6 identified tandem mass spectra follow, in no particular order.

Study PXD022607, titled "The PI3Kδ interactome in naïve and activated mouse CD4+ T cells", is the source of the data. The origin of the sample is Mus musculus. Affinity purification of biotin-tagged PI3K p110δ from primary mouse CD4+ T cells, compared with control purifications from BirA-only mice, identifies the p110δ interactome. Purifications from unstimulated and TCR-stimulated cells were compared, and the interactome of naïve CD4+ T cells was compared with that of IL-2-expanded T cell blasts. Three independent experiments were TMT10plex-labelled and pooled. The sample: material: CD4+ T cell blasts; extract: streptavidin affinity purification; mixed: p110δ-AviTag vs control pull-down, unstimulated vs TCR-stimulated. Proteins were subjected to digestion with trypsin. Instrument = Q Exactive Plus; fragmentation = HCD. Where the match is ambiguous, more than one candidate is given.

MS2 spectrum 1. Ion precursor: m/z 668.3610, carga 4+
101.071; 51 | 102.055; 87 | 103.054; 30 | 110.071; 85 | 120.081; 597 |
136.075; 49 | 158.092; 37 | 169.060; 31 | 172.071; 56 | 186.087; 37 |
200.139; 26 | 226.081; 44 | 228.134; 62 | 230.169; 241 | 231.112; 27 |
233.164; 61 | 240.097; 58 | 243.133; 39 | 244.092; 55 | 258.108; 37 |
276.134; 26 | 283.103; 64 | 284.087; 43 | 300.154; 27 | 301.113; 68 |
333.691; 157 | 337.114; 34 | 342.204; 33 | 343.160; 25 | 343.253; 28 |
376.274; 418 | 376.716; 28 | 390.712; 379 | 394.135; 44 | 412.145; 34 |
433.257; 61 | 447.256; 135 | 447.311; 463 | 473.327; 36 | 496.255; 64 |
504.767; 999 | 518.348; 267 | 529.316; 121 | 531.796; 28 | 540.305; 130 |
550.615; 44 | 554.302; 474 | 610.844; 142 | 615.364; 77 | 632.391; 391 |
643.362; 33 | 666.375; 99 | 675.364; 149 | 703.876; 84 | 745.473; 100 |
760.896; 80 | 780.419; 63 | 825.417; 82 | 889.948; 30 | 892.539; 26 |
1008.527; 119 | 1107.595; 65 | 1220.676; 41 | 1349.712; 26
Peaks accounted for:
  376.274 y1 +K[+229.1629]
  447.311 y2 +A
  518.348 y3 +A
  632.391 y4 +N
  745.473 y5 +I
  892.539 y6 +F
  343.253 b1 +[+229.1629]-L
  529.316 b3 +GE
  666.375 b4 +H
  333.691 b4²⁺
  780.419 b5 +N
  390.712 b5²⁺
  447.256 b6²⁺ +I
  1008.527 b7 +D
  504.767 b7²⁺
  1107.595 b8 +V
  554.302 b8²⁺
  1220.676 b9 +L
  610.844 b9²⁺
  1349.712 b10 +E
  675.364 b10²⁺
  703.876 b11²⁺ +G
  760.896 b12²⁺ +N
  825.417 b13²⁺ +E
  615.364 y4-NH3
  496.255 b7-NH3²⁺
  158.092 int(NA-CO)
  172.071 int(GN)
  186.087 int(NA)
  200.139 int(NI-CO)
  226.081 int(NE-H2O)
  228.134 int(NI)
  240.097 int(EQ-H2O)
  243.133 int(LE)
  244.092 int(NE)
  258.108 int(EQ)
  276.134 int(QF)
  283.103 int(EGN-H2O)
  300.154 int(LEG)
  301.113 int(EGN)
  343.160 int(NID)
  101.071 immonium Q
  102.055 immonium E
  110.071 immonium H
  120.081 immonium F
  230.169 tag ion
Putative IDs:
* [+229.1629]-LGEHNIDVLEGNEQFINAAK[+229.1629] selected as M+1 - 0.90
Formula: C112[13C]8H191N29[15N]2O37
Backbone bonds with an ion: 18 of 19

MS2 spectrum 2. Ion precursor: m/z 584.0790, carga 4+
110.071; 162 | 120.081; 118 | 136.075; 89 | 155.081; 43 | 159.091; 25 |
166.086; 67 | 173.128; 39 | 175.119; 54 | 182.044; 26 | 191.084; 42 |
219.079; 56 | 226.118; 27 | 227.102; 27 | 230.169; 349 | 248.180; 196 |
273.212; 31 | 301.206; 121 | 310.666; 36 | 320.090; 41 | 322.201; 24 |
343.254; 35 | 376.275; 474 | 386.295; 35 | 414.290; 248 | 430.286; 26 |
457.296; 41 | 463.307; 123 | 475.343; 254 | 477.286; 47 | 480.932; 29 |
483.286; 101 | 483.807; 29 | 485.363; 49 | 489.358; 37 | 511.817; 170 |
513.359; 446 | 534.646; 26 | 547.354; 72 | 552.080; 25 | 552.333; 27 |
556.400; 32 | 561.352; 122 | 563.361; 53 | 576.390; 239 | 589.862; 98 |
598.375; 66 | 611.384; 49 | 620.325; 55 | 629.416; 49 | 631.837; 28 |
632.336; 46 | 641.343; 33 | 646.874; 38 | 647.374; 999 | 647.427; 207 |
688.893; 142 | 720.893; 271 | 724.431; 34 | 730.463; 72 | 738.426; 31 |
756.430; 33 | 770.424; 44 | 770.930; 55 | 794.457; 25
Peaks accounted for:
  376.275 y1 +K[+229.1629]
  475.343 y2 +V
  576.390 y3 +T
  647.427 y4 +A
  794.457 y5 +M[+15.9949]
  343.254 b1 +[+229.1629]-L
  457.296 b2 +N
  511.817 b8²⁺
  561.352 b9²⁺ +V
  589.862 b10²⁺ +G
  647.374 b11²⁺ +D
  720.893 b12²⁺ +M[+15.9949]
  770.424 b13²⁺ +V
  629.416 y4-H2O
  730.463 y5-CH4SO
  191.084 int(M[+15.9949]A-CO)
  219.079 int(M[+15.9949]A)
  320.090 int(GDM[+15.9949])
  230.169 tag ion
  770.930 b13²⁺ iso1
Putative IDs:
* [+229.1629]-LNRLPAAGVGDM[+15.9949]VM[+15.9949]ATVK[+229.1629] - 0.99
Formula: C95[13C]8H179N25[15N]2O29S2
Backbone bonds with an ion: 12 of 17
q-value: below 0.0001
Source protein: Large ribosomal subunit protein uL14 (Rpl23, P62830)
Species: Mus musculus

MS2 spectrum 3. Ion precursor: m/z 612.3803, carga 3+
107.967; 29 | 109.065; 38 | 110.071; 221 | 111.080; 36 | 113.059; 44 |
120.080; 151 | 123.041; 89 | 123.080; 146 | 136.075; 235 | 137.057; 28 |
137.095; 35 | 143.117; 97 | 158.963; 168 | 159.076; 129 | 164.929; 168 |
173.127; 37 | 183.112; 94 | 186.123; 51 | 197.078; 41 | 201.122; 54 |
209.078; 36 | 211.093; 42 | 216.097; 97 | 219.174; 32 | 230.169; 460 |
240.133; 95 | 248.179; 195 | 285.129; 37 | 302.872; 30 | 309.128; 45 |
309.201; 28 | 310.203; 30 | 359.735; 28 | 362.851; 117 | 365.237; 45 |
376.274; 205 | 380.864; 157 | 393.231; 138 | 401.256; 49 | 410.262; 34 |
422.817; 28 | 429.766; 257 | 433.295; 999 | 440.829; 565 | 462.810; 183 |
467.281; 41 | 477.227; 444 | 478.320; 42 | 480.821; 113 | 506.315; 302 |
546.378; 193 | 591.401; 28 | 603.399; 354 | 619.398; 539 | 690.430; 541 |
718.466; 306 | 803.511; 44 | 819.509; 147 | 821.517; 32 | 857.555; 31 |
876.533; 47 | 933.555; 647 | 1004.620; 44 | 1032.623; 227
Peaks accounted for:
  376.274 y1 +K[+229.1629]
  433.295 y2 +G
  546.378 y3 +I
  603.399 y4 +G
  690.430 y5 +S
  803.511 y6 +I
  393.231 b1 +[+229.1629]-Y
  506.315 b2 +I
  619.398 b3 +L
  718.466 b4 +V
  819.509 b5 +T
  876.533 b6 +G
  933.555 b7 +G
  1032.623 b8 +V
  365.237 a1
  478.320 a2
  591.401 a3
  159.076 int(TG)
  173.127 int(VT-CO)
  183.112 int(VT-H2O)
  201.122 int(VT)
  216.097 int(TGG)
  136.075 immonium Y
  230.169 tag ion
Putative IDs:
* [+229.1629]-YILVTGGVISGIGK[+229.1629] - 0.99
Formula: C80[13C]8H149N17[15N]2O22
Backbone bonds with an ion: 13 of 13
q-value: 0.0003

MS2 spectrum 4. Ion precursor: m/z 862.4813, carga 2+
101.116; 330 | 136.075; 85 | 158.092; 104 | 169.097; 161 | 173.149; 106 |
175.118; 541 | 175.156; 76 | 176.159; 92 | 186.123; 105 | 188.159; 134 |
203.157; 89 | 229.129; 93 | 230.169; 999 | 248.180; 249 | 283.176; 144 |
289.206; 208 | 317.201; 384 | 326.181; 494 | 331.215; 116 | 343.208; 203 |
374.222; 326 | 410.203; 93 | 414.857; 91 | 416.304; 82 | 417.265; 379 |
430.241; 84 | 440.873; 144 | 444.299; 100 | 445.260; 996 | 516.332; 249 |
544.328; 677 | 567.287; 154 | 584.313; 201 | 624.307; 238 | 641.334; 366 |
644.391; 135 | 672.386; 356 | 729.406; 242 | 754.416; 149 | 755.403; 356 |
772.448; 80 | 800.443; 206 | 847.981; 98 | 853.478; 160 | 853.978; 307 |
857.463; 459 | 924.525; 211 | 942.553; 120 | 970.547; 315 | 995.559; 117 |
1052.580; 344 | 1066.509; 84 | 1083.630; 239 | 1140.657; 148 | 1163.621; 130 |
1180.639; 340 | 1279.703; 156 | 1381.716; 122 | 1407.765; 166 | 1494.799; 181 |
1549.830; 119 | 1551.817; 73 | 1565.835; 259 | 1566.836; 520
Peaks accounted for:
  175.118 y1 +R
  343.208 y3 +PA
  430.241 y4 +S
  584.313 y6 +PG
  641.334 y7 +G
  754.416 y8 +L
  924.525 y10 +GL
  995.559 y11 +A
  1052.580 y12 +G
  1180.639 y13 +Q
  1279.703 y14 +V
  1407.765 y16 +GA
  317.201 b1 +[+229.1629]-S
  374.222 b2 +G
  445.260 b3 +A
  544.328 b4 +V
  672.386 b5 +Q
  729.406 b6 +G
  800.443 b7 +A
  857.463 b8 +G
  970.547 b9 +L
  1083.630 b10 +L
  1140.657 b11 +G
  158.092 y1-NH3
  229.129 y2-NH3
  326.181 y3-NH3
  567.287 y6-NH3
  624.307 y7-NH3
  1163.621 y13-NH3
  289.206 a1
  417.265 a3
  516.332 a4
  644.391 a5
  772.448 a7
  942.553 a9
  853.478 parent-H2O²⁺
  853.978 parent-NH3²⁺
  169.097 int(PA)
  410.203 int(PGSPA)
  230.169 tag ion
Putative IDs:
* [+229.1629]-SGAVQGAGLLGPGSPAR - 0.99
Formula: C71[13C]4H127N22[15N]O23
Backbone bonds with an ion: 14 of 16
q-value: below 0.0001
Source protein: SLAIN motif-containing protein 2 (Slain2, Q8CI08)
Species: Mus musculus

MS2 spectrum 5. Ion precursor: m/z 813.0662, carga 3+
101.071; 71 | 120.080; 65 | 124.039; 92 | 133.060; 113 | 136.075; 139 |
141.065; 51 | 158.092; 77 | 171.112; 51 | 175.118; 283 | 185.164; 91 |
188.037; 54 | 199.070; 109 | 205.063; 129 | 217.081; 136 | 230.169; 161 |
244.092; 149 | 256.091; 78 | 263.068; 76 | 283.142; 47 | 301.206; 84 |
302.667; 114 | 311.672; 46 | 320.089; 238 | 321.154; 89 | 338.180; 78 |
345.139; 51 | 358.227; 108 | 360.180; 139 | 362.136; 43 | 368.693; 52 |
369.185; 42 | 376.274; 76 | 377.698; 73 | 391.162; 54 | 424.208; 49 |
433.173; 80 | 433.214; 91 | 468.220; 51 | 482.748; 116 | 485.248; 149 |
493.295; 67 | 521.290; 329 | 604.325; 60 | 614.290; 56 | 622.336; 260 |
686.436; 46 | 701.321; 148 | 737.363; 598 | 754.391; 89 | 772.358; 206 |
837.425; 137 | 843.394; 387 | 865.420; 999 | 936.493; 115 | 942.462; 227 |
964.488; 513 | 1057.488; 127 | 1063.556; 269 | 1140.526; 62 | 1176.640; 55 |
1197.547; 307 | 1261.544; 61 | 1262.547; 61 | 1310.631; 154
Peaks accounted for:
  175.118 y1 +R
  338.180 y2 +Y
  485.248 y3 +F
  614.290 y4 +E
  701.321 y5 +S
  772.358 y6 +A
  843.394 y7 +A
  942.462 y8 +V
  1057.488 y9 +D
  1261.544 y11 +GM[+15.9949]
  301.206 b1 +[+229.1629]-A
  358.227 b2 +G
  521.290 b3 +Y
  622.336 b4 +T
  737.363 b5 +D
  865.420 b6 +Q
  964.488 b7 +V
  1063.556 b8 +V
  1176.640 b9 +I
  158.092 y1-NH3
  321.154 y2-NH3
  468.220 y3-NH3
  1140.526 y10-CH4SO
  1197.547 y11-CH4SO
  1310.631 y12-CH4SO
  604.325 b4-H2O
  493.295 a3
  837.425 a6
  936.493 a7
  171.112 int(IG)
  199.070 int(TD-H2O)
  205.063 int(GM[+15.9949])
  217.081 int(TD)
  244.092 int(DQ)
  263.068 int(M[+15.9949]D)
  320.089 int(GM[+15.9949]D)
  345.139 int(TDQ)
  362.136 int(M[+15.9949]DV)
  433.173 int(IGM[+15.9949]D)
  101.071 immonium Q
  120.080 immonium F
  136.075 immonium Y
  230.169 tag ion
  1262.547 y11 iso1
Putative IDs:
* [+229.1629]-AGYTDQVVIGM[+15.9949]DVAASEFYR - 0.99
Formula: C105[13C]4H166N25[15N]O35S
Backbone bonds with an ion: 18 of 19
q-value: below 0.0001
Source protein: Alpha-enolase (Eno1, P17182)
Species: Mus musculus

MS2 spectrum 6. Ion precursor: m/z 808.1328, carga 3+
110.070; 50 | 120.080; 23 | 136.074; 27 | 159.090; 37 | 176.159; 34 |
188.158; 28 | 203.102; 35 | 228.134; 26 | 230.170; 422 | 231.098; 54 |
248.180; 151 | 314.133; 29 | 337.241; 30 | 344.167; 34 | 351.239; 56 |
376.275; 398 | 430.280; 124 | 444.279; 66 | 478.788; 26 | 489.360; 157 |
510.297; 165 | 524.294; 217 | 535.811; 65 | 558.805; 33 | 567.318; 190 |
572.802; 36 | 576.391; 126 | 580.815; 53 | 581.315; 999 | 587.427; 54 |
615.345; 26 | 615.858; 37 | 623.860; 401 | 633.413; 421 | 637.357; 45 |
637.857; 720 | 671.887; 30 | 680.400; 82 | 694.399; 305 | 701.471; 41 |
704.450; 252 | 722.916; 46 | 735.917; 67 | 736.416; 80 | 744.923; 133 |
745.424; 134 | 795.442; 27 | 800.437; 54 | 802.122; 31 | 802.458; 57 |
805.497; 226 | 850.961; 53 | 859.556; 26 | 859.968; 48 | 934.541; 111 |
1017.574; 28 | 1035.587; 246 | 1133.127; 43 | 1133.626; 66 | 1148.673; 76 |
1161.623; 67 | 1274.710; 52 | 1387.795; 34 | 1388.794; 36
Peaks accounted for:
  376.275 y1 +K[+229.1629]
  489.360 y2 +L
  576.391 y3 +S
  633.413 y4 +G
  704.450 y5 +A
  805.497 y6 +T
  934.541 y7 +E
  1035.587 y8 +T
  1148.673 y9 +I
  587.427 b1 +[+229.1629]-K[+229.1629]
  701.471 b2 +N
  351.239 b2²⁺
  444.279 b3²⁺ +W
  524.294 b4²⁺ +C[+57.0215]
  1161.623 b5 +N
  581.315 b5²⁺
  1274.710 b6 +L
  637.857 b6²⁺
  1387.795 b7 +I
  694.399 b7²⁺
  744.923 b8²⁺ +T
  859.968 b10²⁺ +ET
  1017.574 y8-H2O
  572.802 b5-NH3²⁺
  735.917 b8-H2O²⁺
  736.416 b8-NH3²⁺
  800.437 b9-H2O²⁺
  850.961 b10-H2O²⁺
  859.556 a3
  1133.626 a5
  802.122 parent-H2O³⁺
  802.458 parent-NH3³⁺
  203.102 int(TE-CO)
  228.134 int(NL)
  231.098 int(TE)
  159.090 immonium W
  230.170 tag ion
  745.424 b8²⁺ iso1
  1388.794 b7 iso1
Putative IDs:
* [+229.1629]-K[+229.1629]NWC[+57.0215]NLITETAGSLK[+229.1629] - 0.90
Formula: C99[13C]12H183N24[15N]3O30S
Backbone bonds with an ion: 14 of 14
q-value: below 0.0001
Source protein: Rho guanine nucleotide exchange factor 1 (Arhgef1, Q61210)
Species: Mus musculus